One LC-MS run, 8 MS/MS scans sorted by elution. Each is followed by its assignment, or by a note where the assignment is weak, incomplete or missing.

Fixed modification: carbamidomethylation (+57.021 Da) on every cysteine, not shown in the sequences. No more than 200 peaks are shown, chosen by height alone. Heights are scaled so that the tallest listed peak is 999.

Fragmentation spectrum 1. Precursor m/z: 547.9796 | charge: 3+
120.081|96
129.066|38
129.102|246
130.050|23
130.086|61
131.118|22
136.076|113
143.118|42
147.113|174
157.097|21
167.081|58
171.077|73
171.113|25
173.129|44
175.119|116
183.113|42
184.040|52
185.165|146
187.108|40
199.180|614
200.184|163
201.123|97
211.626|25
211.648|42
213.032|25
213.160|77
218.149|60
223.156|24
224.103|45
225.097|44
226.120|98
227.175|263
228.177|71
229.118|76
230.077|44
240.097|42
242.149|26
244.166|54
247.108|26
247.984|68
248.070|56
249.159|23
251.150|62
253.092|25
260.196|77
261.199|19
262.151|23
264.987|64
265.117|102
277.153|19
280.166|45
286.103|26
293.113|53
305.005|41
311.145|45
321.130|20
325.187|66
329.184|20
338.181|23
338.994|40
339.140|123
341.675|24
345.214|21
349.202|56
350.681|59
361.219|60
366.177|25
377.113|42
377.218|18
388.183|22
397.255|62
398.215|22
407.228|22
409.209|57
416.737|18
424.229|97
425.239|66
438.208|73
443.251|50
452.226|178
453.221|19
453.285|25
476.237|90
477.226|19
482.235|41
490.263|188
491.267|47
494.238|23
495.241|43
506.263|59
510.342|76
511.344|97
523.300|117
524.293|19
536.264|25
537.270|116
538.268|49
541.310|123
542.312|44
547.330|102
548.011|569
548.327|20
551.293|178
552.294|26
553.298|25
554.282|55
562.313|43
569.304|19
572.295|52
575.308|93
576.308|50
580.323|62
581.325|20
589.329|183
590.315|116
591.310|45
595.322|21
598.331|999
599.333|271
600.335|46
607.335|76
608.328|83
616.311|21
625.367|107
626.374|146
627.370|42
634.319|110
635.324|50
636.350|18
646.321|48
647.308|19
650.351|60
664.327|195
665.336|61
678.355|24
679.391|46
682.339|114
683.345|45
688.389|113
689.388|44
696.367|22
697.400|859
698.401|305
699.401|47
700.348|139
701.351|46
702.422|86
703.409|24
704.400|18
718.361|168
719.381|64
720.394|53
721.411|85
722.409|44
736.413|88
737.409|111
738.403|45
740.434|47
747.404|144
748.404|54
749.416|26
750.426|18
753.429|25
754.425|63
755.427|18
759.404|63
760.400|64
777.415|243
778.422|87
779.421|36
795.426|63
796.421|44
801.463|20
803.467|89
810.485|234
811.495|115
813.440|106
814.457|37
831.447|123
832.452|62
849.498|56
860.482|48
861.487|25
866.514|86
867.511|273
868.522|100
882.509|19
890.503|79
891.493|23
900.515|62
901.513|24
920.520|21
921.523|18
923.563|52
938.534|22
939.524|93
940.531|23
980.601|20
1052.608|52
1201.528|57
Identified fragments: 147.113 y1 +K, 650.351 y11(2+), 229.118 b2 +EV, 443.251 b4 +IT, 700.348 b6 +QE, 813.440 b7 +L, 129.102 y1-18, 130.086 y1-17, 810.485 y7-18, 923.563 y8-18, 1052.608 y9-18, 425.239 b4-18, 554.282 b5-17, 682.339 b6-18, 795.426 b7-18, 201.123 a2, 683.345 b6-18 M+1, 701.351 b6 M+1, 811.495 y7-18 M+1
Candidates, best first:
  EVITQELEVPVEKK picked at isotope +1 - leaning

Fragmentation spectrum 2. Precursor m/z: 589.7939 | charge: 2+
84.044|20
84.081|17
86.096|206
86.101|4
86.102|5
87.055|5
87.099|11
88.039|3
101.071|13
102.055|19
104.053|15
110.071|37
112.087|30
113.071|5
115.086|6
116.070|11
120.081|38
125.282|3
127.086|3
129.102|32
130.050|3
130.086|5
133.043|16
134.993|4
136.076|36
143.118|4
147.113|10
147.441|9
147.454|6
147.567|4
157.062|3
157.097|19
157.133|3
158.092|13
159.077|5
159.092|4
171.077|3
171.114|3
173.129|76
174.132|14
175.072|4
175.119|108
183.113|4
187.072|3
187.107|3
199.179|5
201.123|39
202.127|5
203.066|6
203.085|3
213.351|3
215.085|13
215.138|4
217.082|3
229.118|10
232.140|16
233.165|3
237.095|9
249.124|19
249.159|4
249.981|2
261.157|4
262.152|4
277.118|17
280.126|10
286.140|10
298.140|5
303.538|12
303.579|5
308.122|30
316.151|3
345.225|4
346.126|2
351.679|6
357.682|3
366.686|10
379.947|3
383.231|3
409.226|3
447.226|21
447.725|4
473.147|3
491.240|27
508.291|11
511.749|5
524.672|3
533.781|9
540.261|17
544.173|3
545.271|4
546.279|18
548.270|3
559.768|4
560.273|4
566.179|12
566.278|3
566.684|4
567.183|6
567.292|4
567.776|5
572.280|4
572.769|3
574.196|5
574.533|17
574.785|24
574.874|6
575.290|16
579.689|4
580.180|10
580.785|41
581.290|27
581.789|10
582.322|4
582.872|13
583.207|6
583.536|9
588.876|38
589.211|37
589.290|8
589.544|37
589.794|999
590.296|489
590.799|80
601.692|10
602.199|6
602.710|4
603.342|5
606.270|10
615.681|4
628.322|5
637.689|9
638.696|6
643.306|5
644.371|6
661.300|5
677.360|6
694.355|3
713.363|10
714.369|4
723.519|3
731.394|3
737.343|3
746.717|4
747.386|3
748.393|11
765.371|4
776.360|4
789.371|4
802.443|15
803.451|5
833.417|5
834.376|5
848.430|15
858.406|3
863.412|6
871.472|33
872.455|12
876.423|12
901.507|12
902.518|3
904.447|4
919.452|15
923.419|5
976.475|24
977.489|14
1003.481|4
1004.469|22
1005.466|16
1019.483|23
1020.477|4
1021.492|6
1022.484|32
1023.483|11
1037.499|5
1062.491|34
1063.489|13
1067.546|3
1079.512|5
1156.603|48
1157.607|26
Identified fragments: 175.119 y1 +R, 232.140 y2 +G, 345.225 y3 +I, 508.291 y4 +Y, 871.472 y7 +YSL, 1022.484 y8 +E(na), 511.749 y8(2+), 1079.512 y9 +G, 540.261 y9(2+), 157.097 b2 +VG, 308.122 b3 +E(na), 834.376 b7, 1004.469 b9 +IG, 158.092 y1-17, 1062.491 y9-17, 129.102 a2, 280.126 a3, 976.475 a9, 580.785 precursor-18(2+), 589.794 precursor(2+), 143.118 int(IG-28), 171.114 int(IG), 173.129 int(SL-28), 183.113 int(SL-18), 201.123 int(SL), 86.096 Imm-L/I, 112.087 Imm-R-17, 136.076 Imm-Y, 174.132 int(SL-28) M+1, 202.127 int(SL) M+1, 581.290 precursor-18(2+) M+1, 581.789 precursor-18(2+) M+2, 590.296 precursor(2+) M+1, 590.799 precursor(2+) M+2, 1005.466 b9 M+1, 1023.483 y8 M+1, 1063.489 y9-17 M+1
Candidates, best first:
  VGEYSLYIGR plus a sodium ion in place of a proton (+21.982 Da), site not determined - fairly confident
From protein: Serum amyloid P-component (APCS, P02743)

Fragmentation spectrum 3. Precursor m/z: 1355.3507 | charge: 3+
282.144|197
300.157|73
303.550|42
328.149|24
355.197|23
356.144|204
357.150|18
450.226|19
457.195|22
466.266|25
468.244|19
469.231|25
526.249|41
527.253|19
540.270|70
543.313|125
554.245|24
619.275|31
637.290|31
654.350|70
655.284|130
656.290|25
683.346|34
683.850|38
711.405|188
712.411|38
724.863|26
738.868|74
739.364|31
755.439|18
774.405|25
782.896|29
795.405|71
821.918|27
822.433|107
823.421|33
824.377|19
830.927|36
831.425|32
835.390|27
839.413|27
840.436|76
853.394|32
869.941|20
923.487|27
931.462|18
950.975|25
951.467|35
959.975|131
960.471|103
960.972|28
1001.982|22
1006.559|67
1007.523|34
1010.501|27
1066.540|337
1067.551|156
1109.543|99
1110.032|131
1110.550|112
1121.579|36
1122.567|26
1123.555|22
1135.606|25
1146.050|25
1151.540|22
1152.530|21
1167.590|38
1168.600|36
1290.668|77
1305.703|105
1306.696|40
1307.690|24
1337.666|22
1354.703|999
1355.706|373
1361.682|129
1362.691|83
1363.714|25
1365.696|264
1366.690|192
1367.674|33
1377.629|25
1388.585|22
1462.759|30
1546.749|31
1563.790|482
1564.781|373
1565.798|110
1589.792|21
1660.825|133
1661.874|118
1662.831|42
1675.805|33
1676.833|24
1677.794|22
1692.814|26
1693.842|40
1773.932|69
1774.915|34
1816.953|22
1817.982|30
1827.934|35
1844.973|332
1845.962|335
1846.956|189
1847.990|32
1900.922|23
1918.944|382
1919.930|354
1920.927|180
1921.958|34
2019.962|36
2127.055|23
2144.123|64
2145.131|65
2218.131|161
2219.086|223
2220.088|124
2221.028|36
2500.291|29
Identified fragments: 543.313 y5, 711.405 y7 +PA, 840.436 y8 +E, 1066.540 y10 +PE, 1167.590 y11 +T, 1365.696 y13 +PT, 683.346 y13(2+), 1563.790 y15 +PT, 1692.814 y16 +E, 1918.944 y18 +PE, 959.975 y18(2+), 2019.962 y19 +T, 1010.501 y19(2+), 1109.543 y21(2+) +PT, 1676.833 y32(2+), 1006.559 b10, 1305.703 b13 +PTT, 1660.825 b16 +PEE, 830.927 b16(2+), 1773.932 b17 +L, 1844.973 b18 +A, 2144.123 b21 +PTT, 822.433 y8-18, 823.421 y8-17, 951.467 y9-18, 724.863 y14-18(2+), 1546.749 y15-17, 1675.805 y16-17, 1900.922 y18-18, 950.975 y18-18(2+), 1001.982 y19-17(2+), 466.266 b5-18, 821.918 b16-18(2+), 1827.934 b18-17, 2127.055 b21-17, 282.144 int(PTT-18), 300.157 int(PTT), 328.149 int(TPE), 355.197 int(PEK), 356.144 int(PEE), 457.195 int(TPEE), 468.244 int(PAPTT), 469.231 int(PEEL), 526.249 int(PTTPE), 540.270 int(PEELA), 554.245 int(PEEPT), 654.350 int(PTTPEK), 357.150 int(PEE) M+1, 527.253 int(PTTPE) M+1, 683.850 y13(2+) M+1, 712.411 y7 M+1, 831.425 b16(2+) M+1, 960.471 y18(2+) M+1, 960.972 y18(2+) M+2, 1067.551 y10 M+1, 1168.600 y11 M+1, 1306.696 b13 M+1, 1307.690 b13 M+2, 1366.690 y13 M+1, 1564.781 y15 M+1, 1565.798 y15 M+2, 1845.962 b18 M+1, 1846.956 b18 M+2, 2145.131 b21 M+1
Candidates, best first:
  LAPTTPEKPAPTTPEELAPTTPEEPTPTTPEEPAPTTPK picked at isotope +2 - fairly confident
Chemical formula: C180H285N41O65
From protein: Proteoglycan 4 (PRG4, Q92954)

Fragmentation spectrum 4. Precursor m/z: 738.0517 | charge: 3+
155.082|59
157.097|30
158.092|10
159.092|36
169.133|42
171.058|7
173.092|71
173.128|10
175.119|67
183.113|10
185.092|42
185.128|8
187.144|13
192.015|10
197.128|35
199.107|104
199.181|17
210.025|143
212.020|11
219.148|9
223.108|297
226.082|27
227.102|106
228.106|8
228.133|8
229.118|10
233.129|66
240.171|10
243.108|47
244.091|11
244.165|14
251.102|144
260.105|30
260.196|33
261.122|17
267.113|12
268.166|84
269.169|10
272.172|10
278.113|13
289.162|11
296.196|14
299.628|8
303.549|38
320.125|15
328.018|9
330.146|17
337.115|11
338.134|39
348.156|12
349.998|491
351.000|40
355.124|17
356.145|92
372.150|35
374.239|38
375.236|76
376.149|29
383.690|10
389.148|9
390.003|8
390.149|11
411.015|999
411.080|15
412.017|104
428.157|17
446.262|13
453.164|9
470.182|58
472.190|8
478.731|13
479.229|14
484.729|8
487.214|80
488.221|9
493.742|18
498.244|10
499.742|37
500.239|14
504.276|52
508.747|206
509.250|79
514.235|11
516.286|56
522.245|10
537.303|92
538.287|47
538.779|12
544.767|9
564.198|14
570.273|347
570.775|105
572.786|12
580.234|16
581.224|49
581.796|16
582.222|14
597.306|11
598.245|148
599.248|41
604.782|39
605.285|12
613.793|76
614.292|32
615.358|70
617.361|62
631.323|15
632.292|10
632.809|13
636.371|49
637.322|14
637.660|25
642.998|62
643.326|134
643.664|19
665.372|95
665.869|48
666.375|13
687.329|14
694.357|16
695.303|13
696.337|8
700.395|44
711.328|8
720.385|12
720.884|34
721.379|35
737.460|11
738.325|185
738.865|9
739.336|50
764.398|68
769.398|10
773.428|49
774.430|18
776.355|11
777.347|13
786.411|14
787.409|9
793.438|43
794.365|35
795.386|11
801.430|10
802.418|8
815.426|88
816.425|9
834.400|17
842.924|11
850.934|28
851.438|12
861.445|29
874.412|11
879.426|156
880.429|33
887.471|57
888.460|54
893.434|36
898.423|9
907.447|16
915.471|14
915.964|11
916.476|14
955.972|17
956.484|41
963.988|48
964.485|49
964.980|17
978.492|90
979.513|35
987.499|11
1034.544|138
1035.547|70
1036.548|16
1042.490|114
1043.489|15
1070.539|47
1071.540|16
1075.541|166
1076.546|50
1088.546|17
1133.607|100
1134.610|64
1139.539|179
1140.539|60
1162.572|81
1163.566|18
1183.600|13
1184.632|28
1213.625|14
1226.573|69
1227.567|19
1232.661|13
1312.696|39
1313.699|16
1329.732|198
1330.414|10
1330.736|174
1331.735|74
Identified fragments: 260.196 y2 +IK, 374.239 y3 +N, 537.303 y4 +Y, 636.371 y5 +V, 773.428 y6 +H, 887.471 y7 +N, 1034.544 y8 +F, 1133.607 y9 +V, 1232.661 y10 +V, 1329.732 y11 +P, 665.372 y11(2+), 786.411 y13(2+) +NQ, 850.934 y14(2+) +E, 915.471 y15(2+) +E, 963.988 y16(2+) +P, 642.998 y16(3+), 173.092 b2 +AT, 1312.696 y11-17, 720.884 y12-17(2+), 155.082 b2-18, 268.166 b3-18, 269.169 b3-18 M+1, 643.326 y16(3+) M+1, 643.664 y16(3+) M+2, 665.869 y11(2+) M+1, 666.375 y11(2+) M+2, 721.379 y12-17(2+) M+1, 774.430 y6 M+1, 851.438 y14(2+) M+1, 964.485 y16(2+) M+1, 964.980 y16(2+) M+2, 1035.547 y8 M+1, 1036.548 y8 M+2, 1134.610 y9 M+1, 1313.699 y11-17 M+1, 1330.736 y11 M+1, 1331.735 y11 M+2
Candidates, best first:
  ATLPEENQPVVFNHVYNIK - confident
Chemical formula: C101H154N26O30
From protein: Tenascin (TNC, P24821)

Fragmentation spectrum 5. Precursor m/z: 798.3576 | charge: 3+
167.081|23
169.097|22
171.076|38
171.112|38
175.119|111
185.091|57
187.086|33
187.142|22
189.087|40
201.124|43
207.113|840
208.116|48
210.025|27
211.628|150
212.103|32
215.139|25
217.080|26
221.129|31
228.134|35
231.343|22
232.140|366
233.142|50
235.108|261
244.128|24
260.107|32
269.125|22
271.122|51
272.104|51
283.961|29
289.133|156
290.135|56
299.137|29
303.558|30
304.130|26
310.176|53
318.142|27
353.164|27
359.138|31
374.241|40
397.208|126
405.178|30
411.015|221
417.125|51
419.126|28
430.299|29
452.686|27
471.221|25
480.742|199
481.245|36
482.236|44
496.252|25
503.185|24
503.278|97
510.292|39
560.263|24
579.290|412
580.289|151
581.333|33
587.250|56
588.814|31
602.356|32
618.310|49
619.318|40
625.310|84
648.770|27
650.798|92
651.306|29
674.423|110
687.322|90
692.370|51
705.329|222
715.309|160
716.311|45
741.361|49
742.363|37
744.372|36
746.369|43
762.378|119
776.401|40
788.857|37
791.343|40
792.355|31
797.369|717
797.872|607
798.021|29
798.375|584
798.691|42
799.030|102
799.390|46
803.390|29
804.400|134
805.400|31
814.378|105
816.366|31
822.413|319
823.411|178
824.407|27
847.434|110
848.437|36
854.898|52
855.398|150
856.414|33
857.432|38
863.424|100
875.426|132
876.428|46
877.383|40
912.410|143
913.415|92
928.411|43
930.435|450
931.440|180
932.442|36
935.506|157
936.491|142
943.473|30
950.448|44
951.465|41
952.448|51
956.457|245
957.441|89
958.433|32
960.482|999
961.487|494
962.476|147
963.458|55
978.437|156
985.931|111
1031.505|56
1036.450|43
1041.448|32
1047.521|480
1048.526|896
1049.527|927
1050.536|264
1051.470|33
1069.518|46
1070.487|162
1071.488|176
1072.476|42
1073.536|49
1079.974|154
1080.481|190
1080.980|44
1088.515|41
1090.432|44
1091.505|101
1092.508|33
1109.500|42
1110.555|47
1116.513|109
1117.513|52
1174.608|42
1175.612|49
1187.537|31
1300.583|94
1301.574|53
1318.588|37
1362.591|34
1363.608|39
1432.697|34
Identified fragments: 310.176 y2 +YK, 397.208 y3 +S, 510.292 y4 +L, 581.333 y5 +A, 741.361 y6 +C, 855.398 y7 +N, 956.457 y8 +T, 1069.518 y9 +I, 854.898 y15(2+), 912.410 y16(2+) +D, 985.931 y17(2+) +F, 1036.450 y18(2+) +T, 1079.974 y19(2+) +S, 235.108 b2 +SF, 928.411 b8, 1071.488 y19-17(2+), 304.130 b3-18, 405.178 b4-18, 207.113 a2, 208.116 a2 M+1, 742.363 y6 M+1, 1080.481 y19(2+) M+1, 1080.980 y19(2+) M+2
Candidates, best first:
  SFSTFDKDTDSAITNCALSYK, carrying a sodium ion in place of a proton (+21.982 Da) at an undetermined site - fairly confident
From protein: Tenascin (TNC, P24821)

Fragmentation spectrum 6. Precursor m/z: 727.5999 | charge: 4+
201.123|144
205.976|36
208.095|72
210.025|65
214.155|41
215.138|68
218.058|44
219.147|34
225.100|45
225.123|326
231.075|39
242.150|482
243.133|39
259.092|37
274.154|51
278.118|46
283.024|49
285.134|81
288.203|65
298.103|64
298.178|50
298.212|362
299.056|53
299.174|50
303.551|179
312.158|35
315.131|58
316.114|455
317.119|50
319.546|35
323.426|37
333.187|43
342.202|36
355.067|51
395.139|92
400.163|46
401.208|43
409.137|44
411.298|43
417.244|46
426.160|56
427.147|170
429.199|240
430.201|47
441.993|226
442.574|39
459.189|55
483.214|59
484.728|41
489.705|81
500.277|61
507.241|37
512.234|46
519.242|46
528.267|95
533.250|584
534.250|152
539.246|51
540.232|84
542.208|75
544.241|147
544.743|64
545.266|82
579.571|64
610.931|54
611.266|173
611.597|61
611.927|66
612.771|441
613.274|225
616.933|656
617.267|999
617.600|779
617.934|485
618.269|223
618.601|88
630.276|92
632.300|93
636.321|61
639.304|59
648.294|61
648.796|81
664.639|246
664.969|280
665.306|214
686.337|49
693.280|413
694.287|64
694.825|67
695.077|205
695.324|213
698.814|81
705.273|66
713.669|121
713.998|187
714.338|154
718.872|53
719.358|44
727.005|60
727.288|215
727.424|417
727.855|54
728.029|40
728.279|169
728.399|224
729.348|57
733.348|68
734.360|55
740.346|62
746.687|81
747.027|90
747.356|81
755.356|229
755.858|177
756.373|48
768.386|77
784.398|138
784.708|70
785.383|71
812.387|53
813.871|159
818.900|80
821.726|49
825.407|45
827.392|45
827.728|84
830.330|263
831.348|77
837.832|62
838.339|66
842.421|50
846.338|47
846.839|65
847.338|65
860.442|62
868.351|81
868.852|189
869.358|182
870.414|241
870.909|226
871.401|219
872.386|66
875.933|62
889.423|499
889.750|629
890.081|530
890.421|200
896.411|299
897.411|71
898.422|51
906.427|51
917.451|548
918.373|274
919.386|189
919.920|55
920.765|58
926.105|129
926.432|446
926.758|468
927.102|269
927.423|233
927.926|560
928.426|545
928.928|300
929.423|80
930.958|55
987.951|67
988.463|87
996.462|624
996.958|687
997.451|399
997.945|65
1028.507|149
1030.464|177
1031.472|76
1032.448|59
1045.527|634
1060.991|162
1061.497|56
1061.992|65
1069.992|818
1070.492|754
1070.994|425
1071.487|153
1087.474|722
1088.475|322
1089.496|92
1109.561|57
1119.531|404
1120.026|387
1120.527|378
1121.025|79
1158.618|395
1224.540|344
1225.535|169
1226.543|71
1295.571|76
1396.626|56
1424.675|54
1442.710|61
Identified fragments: 533.250 y4, 693.280 y5 +C, 459.189 y7(2+) +SH, 1030.464 y8 +I, 1087.474 y9 +G, 544.241 y9(2+), 1224.540 y10 +H, 612.771 y10(2+), 1295.571 y11 +A, 648.294 y11(2+), 1396.626 y12 +T, 698.814 y12(2+), 755.356 y13(2+) +L, 926.432 y16(2+) +DLN, 242.150 b2 +IQ, 299.174 b3 +G, 225.123 b2-17, 539.246 b5-18, 540.232 b5-17, 214.155 a2, 298.103 int(GEE-18), 315.131 int(QGE), 316.114 int(GEE), 342.202 int(EIV), 400.163 int(FHD), 429.199 int(GEEI), 317.119 int(GEE) M+1, 430.201 int(GEEI) M+1, 534.250 y4 M+1, 544.743 y9(2+) M+1, 613.274 y10(2+) M+1, 648.796 y11(2+) M+1, 694.287 y5 M+1, 755.858 y13(2+) M+1, 1031.472 y8 M+1, 1088.475 y9 M+1, 1225.535 y10 M+1, 1226.543 y10 M+2
Candidates, best first:
  IQGEEIVFHDLNLTAHGISHCPTCR picked at isotope +3 - tentative
  IQGEEIVFHDLN(deam)LTAHGISHCPTCR picked at isotope +2 - doubtful
  IQ(deam)GEEIVFHDLNLTAHGISHCPTCR picked at isotope +2 - doubtful
From protein: Basement membrane-specific heparan sulfate proteoglycan core protein (HSPG2, P98160)

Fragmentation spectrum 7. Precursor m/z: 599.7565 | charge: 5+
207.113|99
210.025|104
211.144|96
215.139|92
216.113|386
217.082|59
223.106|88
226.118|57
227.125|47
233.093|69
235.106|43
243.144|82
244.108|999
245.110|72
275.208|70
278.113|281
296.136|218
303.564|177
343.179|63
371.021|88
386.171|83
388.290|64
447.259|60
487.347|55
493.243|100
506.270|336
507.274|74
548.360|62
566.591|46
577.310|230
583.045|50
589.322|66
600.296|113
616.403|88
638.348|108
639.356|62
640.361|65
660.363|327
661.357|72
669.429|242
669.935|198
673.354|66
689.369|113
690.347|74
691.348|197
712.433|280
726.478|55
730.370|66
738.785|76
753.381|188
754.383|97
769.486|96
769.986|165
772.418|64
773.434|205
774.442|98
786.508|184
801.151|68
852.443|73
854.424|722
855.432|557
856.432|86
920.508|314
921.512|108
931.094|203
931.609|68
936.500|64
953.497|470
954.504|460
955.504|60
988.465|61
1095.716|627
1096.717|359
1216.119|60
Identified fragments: 275.208 y2 +KK, 388.290 y3 +I, 616.403 y5 +EV, 786.508 y7 +GL, 1095.716 y10 +PLV, 548.360 y10(2+), 669.429 y13(2+) +GGK, 769.486 y15(2+) +SL, 931.094 y18(2+) +PIL, 296.136 b3 +HGT, 506.270 b5 +PL, 577.310 b6 +A, 691.348 b7 +N, 772.418 b15(2+), 243.144 int(GGK), 507.274 b5 M+1, 669.935 y13(2+) M+1, 769.986 y15(2+) M+1, 1096.717 y10 M+1
Candidates, best first:
  HGTPLANAQDKPILSLGGKPLVGLEVIKK picked at isotope +1 - fairly confident
Chemical formula: C136H233N37O38
From protein: Fibronectin type III domain-containing protein 1 (FNDC1, Q4ZHG4)

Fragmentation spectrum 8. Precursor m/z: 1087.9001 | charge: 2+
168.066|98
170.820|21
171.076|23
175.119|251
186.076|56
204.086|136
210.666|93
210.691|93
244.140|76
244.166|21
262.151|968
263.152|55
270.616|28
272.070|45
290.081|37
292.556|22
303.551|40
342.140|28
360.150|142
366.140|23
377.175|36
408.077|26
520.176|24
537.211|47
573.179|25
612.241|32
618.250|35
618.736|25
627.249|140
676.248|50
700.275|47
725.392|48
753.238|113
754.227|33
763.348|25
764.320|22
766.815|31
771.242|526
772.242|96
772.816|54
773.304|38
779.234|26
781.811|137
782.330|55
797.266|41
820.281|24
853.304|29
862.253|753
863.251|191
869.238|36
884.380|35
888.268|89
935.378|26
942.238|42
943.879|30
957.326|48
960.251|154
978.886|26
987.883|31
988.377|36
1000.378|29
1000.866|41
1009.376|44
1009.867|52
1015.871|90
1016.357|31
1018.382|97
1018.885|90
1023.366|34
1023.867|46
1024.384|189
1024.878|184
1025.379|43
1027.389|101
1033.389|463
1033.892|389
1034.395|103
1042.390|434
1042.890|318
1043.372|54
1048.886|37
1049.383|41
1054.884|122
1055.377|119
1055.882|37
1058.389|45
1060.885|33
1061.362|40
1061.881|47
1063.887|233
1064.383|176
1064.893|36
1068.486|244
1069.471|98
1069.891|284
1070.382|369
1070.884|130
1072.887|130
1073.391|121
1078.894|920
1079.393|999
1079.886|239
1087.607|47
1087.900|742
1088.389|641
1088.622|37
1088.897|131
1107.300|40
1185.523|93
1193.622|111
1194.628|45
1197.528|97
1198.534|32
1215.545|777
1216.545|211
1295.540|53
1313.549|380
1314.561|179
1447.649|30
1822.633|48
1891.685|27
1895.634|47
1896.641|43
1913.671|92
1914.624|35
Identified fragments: 175.119 y1 +R, 262.151 y2 +S, 377.175 y3 +D, 537.211 y4 +C, 700.275 y5 +Y, 884.380 y7 +AL, 1068.486 y9 +PS, 1215.545 y10 +F, 781.811 y13(2+) +PPD(ca), 1023.366 y16(2+) +CYC, 290.081 b2 +EC, 960.251 b7, 1107.300 b8 +F, 1913.671 b15, 244.140 y2-18, 360.150 y3-17, 520.176 y4-17, 1197.528 y10-18, 676.248 y11-17(2+), 772.816 y13-18(2+), 773.304 y13-17(2+), 853.304 y14-17(2+), 272.070 b2-18, 942.238 b7-18, 1895.634 b15-18, 1078.894 precursor-18(2+), 1087.900 precursor(2+), 263.152 y2 M+1, 1023.867 y16(2+) M+1, 1079.393 precursor-18(2+) M+1, 1079.886 precursor-18(2+) M+2, 1198.534 y10-18 M+1, 1216.545 y10 M+1, 1896.641 b15-18 M+1
Candidates, best first:
  ECYCPPDFPSALYCDSR plus a calcium ion in place of two protons (+37.947 Da), site not determined - fairly confident
From protein: Prolargin (PRELP, P51888)

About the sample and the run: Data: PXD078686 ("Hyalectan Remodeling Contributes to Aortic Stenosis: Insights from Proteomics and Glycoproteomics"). Organism: Homo sapiens. The sample: material: aortic valve leaflet; extract: 4 M guanidine hydrochloride extract (core matrisome), deglycosylated. For digestion, trypsin was used. Mass spectrometer Q Exactive HF, fragmentation HCD.